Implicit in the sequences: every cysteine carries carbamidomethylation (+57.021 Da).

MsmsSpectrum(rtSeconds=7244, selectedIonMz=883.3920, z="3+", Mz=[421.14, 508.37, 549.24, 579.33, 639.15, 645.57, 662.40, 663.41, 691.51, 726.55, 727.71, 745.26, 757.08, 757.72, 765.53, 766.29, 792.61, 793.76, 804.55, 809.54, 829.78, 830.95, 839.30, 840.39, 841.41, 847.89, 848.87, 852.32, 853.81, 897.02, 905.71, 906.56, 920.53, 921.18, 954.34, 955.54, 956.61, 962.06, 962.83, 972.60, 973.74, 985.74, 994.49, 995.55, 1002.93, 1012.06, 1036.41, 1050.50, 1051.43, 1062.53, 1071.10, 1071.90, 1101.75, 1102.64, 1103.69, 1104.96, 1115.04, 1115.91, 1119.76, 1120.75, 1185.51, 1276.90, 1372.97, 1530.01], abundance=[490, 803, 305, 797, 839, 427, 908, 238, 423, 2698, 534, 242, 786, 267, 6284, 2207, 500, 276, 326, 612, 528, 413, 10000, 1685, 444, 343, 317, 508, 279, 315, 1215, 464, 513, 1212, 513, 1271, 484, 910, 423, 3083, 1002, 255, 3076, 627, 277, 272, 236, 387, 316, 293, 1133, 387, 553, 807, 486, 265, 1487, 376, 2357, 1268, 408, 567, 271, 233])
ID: NFDGDIFYFPGVCNYIFASNCK (99%)
Molecular formula: C122H166N28O35S2; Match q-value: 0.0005; Protein match: VWFD domain-containing protein (MUC5ACL, A0A8V0ZTK4); Residues: 40-61
Annotation:
839.30: y14^2+
765.53: y13^2+
972.60: b8
726.55: y6
1119.76: b9
955.54: b8-17
1120.75: b9 iso1
905.71: b15^2+
1071.10: b18^2+
973.74: b8 iso1
962.06: b16^2+
662.40: b6
639.15: y10^2+
1102.64: b9-17
508.37: y4
579.33: y5
809.54: b7
1276.90: y10
727.71: y6 iso1
920.53: y15^2+
1103.69: b9-17 iso1
956.61: b8-17 iso1
549.24: b5
1372.97: b12
663.41: b6 iso1
1530.01: y13

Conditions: Source organism: Gallus gallus. Sample details: strain: Lohmann Tradition laying hens; material: egg vitelline membrane; time: 28 days storage; treatment: storage at 20 °C. Protein cleavage by trypsin. MS/MS acquired on LTQ Orbitrap Velos. Fragment masses are of low resolution, good to about 0.5 m/z.